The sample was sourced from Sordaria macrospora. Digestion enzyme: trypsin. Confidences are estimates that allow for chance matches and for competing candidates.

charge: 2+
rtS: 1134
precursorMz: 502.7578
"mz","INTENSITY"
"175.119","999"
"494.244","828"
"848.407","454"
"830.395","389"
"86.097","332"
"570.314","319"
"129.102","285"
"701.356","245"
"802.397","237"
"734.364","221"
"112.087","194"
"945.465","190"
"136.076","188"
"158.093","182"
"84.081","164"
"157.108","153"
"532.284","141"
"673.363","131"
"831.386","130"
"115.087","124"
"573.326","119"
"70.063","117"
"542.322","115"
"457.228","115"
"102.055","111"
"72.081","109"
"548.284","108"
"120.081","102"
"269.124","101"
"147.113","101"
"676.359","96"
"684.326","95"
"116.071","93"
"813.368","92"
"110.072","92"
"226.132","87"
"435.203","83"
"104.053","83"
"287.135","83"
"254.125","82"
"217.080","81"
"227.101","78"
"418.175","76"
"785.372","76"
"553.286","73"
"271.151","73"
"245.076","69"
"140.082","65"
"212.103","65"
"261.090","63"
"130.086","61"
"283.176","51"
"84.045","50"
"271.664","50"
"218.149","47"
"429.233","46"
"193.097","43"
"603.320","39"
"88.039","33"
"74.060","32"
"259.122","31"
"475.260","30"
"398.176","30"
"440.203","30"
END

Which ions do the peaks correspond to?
{"175.119": "y1 +R", "435.203": "y3 +ME", "548.284": "y4 +I", "734.364": "y5 +W", "848.407": "y6 +N", "271.151": "b2 +RN", "457.228": "b3 +W", "570.314": "b4 +I", "701.356": "b5 +M", "830.395": "b6 +E", "157.108": "y1-H2O", "158.093": "y1-NH3", "287.135": "y2-NH3", "418.175": "y3-NH3", "831.386": "y6-NH3", "254.125": "b2-NH3", "440.203": "b3-NH3", "553.286": "b4-NH3", "684.326": "b5-NH3", "813.368": "b6-NH3", "429.233": "a3", "542.322": "a4", "673.363": "a5", "802.397": "a6", "494.244": "parent-NH3 2+", "261.090": "int. ME", "84.045": "immonium E-H2O", "86.097": "immonium L/I", "102.055": "immonium E", "104.053": "immonium M", "112.087": "immonium R-NH3"}

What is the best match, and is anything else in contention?
- RNWIMER | 99%

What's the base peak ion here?
The peak at m/z 175.119 is assigned to y1, which represents the last residue (R), charge 1+.

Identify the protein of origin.
Glutamine synthetase (SMACR_07837, A0A8S8ZSJ5), residues 893 to 899.

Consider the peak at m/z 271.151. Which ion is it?
Ion: b2. m/z: 271.151. Corresponds to the first 2 residues (RN), charge 1+.